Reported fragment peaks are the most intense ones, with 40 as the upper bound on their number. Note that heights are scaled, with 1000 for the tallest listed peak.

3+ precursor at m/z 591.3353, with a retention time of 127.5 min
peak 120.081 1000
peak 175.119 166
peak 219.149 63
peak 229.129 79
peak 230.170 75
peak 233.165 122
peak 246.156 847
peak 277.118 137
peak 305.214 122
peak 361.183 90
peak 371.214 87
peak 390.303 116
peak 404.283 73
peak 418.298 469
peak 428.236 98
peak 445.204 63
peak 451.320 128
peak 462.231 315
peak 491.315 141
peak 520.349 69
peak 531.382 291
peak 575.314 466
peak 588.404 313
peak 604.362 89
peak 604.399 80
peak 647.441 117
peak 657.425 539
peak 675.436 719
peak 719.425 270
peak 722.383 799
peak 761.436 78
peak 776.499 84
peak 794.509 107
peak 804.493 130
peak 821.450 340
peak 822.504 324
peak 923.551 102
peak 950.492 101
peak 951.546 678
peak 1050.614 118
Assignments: imm(F) 120.081, y1 175.119, y2-NH3 229.129, y2 246.156, internal FE 277.118, tag ion 305.214, y3 361.183, a1 390.303, b1 418.298, y4-NH3 445.204, y4 462.231, b2 531.382, y5 575.314, b3 588.404, a4 647.441, b4-H2O 657.425, b4 675.436, y6 722.383, a5 794.509, b5-H2O 804.493, y7 821.450, b5 822.504, a6 923.551, y8 950.492, b6 951.546, b7 1050.614
First choice: [TMTpro]-LLGSFEVFITDAR (99%)
Precursor mass error: -0.0 ppm
Share of listed intensity explained: 85%
Bonds covered: 12 of 12
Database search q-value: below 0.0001
Species: Mus musculus

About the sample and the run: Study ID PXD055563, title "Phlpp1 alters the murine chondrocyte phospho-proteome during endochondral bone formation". The sample was sourced from Mus musculus. Conditions of this sample: material: chondrocytes; extract: total protein (unenriched); fraction: 06. Protease for the digest: trypsin. The mass spectrometer used for acquisition was Orbitrap Fusion Lumos.